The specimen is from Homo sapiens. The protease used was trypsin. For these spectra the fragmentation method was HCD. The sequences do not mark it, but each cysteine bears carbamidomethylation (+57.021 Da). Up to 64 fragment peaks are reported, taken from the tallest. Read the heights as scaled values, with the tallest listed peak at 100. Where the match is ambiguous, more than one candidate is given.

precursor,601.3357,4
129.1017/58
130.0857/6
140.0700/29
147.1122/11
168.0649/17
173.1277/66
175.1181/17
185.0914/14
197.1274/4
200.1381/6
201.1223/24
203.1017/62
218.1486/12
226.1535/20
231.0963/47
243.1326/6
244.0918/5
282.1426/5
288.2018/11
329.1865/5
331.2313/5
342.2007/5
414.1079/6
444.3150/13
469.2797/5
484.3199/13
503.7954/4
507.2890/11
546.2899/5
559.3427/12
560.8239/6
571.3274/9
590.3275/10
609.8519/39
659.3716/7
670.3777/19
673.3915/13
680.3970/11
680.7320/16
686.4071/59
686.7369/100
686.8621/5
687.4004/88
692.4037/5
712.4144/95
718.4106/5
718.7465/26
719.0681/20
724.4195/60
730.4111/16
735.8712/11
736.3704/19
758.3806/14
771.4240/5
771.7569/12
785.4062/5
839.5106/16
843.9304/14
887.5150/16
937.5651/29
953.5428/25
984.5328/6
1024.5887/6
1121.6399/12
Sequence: TENPGSIRISKPPSPKPMPVIR via the M+1 peak
Probability correct: 0.85
Could also be: TEN[Deamidated]PGSIRISKPPSPKPMPVIR, 0.05
Mods: none
Calculated monoisotopic mass: 2400.3311 Da
Share of listed intensity explained: 44%
Species: Homo sapiens
Observed mass: 2401.314 Da (M+1 peak)
Fragment matches, taking the likeliest candidate: 175.12 (y1), 288.20 (y2), 484.32 (y4), 712.41 (y6), 937.57 (y8), 469.28 (y8 2+), 1024.59 (y9), 342.20 (y9 3+), 1121.64 (y10), 609.85 (y11 2+), 686.41 (y19 3+), 724.42 (y20 3+), 231.10 (b2), 503.80 (y9-H2O 2+), 203.10 (a2), 282.14 (int PPS), 507.29 (int PPSPK), 686.74 (y19 3+ iso1)